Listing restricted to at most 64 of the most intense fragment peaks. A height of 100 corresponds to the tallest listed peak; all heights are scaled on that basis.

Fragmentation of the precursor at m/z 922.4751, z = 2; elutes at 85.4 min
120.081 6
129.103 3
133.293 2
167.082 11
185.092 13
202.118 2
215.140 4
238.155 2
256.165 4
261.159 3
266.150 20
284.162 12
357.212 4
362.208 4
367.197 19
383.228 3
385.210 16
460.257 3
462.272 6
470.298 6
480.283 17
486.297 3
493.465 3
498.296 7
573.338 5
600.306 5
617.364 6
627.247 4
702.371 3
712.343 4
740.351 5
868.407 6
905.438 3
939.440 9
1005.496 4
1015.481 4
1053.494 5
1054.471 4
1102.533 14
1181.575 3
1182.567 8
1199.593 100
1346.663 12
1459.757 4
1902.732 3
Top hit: PSVTLFPPSSEELQANK - 99%
Modifications: none
Precursor error: -0.4 ppm
Matched intensity: 80%
Residues whose order the peaks leave open: P1-S2, S9-E11, Q14-A15, N16-K17
Fragment matches: 120.081 -> F immonium | 129.103 -> y1-H2O | 167.082 -> b2-H2O | 185.092 -> b2 | 215.140 -> int TL | 256.165 -> a3 | 261.159 -> y2 | 266.150 -> b3-H2O | 284.162 -> b3 | 357.212 -> a4 | 362.208 -> int TLF | 367.197 -> b4-H2O | 385.210 -> b4 | 460.257 -> y4 | 470.298 -> a5 | 480.283 -> b5-H2O | 498.296 -> b5 | 573.338 -> y5 | 600.306 -> y11²⁺ | 702.371 -> y6 | 1005.496 -> y9 | 1102.533 -> y10 | 1181.575 -> y11-H2O | 1182.567 -> y11-NH3 | 1199.593 -> y11 | 1346.663 -> y12 | 1459.757 -> y13

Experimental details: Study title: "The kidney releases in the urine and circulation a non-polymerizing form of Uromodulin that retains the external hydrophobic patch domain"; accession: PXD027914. Origin (species): Homo sapiens. Cleavage enzyme: trypsin. Fragmented using HCD.